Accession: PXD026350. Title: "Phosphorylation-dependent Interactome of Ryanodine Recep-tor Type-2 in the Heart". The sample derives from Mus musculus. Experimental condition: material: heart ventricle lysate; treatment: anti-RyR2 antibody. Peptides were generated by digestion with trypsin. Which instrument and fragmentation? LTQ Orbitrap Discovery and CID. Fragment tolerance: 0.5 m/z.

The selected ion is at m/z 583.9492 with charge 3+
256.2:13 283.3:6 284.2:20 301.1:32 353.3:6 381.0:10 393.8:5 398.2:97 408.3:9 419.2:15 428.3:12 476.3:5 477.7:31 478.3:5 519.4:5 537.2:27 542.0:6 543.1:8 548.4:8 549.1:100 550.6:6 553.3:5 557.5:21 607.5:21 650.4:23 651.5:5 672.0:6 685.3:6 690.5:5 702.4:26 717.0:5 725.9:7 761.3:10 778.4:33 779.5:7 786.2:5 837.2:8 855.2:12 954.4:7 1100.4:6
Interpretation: [Carbamidomethyl]-LEEAGGATSVQIEM[Oxidation]NK (0.70); or anything else (0.30)
Fragment assignments:
b8^2 393.8
y3 408.3
b9-H2O^2 428.3
b10-H2O^2 477.7
y4 537.2
b11-H2O^2 542.0
b12^2 607.5
y5 650.4
y5 M+1 651.5
b13^2 672.0
b7 685.3
y14-H2O^2 717.0
y14^2 725.9
y6-NH3 761.3
y6 778.4
y6 M+1 779.5
b11 1100.4